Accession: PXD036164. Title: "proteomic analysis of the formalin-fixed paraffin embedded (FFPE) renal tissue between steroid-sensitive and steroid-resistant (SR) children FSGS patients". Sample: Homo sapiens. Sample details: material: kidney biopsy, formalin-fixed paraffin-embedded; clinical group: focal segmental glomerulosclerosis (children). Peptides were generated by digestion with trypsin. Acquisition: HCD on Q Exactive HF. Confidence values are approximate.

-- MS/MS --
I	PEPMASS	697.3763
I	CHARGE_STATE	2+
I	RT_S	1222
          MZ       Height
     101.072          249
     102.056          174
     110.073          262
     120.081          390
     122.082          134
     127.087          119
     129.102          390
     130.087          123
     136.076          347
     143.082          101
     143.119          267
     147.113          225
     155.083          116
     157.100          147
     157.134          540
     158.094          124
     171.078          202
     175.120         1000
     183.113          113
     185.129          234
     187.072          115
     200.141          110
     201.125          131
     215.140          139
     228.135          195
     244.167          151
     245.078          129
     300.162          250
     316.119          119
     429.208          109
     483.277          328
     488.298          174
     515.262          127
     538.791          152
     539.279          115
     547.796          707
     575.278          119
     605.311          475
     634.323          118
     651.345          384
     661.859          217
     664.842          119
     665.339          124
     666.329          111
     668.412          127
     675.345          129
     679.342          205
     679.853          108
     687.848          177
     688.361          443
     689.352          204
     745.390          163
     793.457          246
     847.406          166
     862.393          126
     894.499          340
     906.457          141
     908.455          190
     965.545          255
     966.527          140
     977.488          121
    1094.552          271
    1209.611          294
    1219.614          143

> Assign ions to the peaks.
y1 at 175.120, y5 at 651.345, y6 at 793.457, y7 at 894.499, y8 at 965.545, y8(2+) at 483.277, y9(2+) at 547.796, y10 at 1209.611, y10(2+) at 605.311, y11(2+) at 661.859, b2 at 185.129, b8 at 906.457, b9 at 977.488, b11 at 1219.614, y1-NH3 at 158.094, y5-NH3 at 634.323, y9-H2O(2+) at 538.791, y9-NH3(2+) at 539.279, a2 at 157.134, parent-H2O(2+) at 688.361, int(TK(+14.02)) at 244.167, int(DE) at 245.078, imm. E at 102.056, imm. Y at 136.076

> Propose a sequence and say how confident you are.
#1 ALDEATK(+14.02)YALER, probability 0.90

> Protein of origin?
Medium-chain specific acyl-CoA dehydrogenase, mitochondrial (ACADM, P11310), residues 295 to 306.

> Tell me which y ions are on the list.
y1, y5, y6, y7, y8, y9, y10 and y11.

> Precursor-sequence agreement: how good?
The theoretical m/z is 697.3697, which gives an error of +9.4 ppm.